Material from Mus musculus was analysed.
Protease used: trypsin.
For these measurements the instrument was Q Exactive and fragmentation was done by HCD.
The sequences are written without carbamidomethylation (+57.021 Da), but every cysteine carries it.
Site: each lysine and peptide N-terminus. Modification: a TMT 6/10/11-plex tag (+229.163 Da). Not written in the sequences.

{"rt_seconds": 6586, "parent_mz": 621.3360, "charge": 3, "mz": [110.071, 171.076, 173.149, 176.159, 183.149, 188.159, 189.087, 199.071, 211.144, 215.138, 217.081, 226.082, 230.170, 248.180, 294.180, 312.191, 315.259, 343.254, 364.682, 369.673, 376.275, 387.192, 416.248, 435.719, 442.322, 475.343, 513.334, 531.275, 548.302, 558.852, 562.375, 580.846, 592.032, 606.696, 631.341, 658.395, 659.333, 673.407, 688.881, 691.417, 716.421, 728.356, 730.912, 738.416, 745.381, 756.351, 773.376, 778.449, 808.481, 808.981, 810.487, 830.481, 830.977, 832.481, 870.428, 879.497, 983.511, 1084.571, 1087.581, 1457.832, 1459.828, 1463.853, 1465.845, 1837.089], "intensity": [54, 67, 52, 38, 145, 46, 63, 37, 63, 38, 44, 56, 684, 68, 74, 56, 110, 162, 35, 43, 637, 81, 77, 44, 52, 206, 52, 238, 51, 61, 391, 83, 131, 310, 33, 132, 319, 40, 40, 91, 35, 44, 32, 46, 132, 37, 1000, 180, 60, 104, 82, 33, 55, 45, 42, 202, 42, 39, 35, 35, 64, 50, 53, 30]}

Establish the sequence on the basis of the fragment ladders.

The precursor has m/z 621.3360 and charge 3+, which gives a neutral mass of 1860.986 Da.

Starting from water plus a proton (19.018), the y series reads from the C-terminus:
y1 376.275: +357.257 = K(+229.16)
y2 475.343: +99.068 = V
y3 562.375: +87.032 = S
y4 691.417: +129.042 = E
y5 778.449: +87.032 = S
y6 879.497: +101.048 = T
Step from the last y ion to MH+: 982.50 = a stretch of undetermined residues

b fragments, read from the N-terminus, starting with one proton (1.007):
b1 416.248: +415.241 = W with the terminal +229.16
b2 531.275: +115.027 = D
b3 659.333: +128.058 = Q
b4 773.376: +114.043 = N
b5 870.428: +97.052 = P
b6 983.511: +113.083 = L/I

This spectrum was matched to WDQNPLTSESVK, which has a computed mass of 1860.999 Da. The mass differences alone cannot distinguish L from I.

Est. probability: 0.90
Fragment assignments:
171.076	internal TS-H2O
183.149	internal PL-CO
189.087	internal TS
199.071	internal SE-H2O
211.144	internal PL
215.138	internal LT
217.081	internal SE
230.170	whole tag
294.180	internal PLT-H2O
312.191	internal PLT
376.275	y1+
416.248	b1+
475.343	y2+
531.275	b2+
562.375	y3+
631.341	a3+
659.333	b3+
673.407	y4-H2O+
691.417	y4+
745.381	a4+
756.351	b4-NH3+
773.376	b4+
778.449	y5+
870.428	b5+
879.497	y6+
983.511	b6+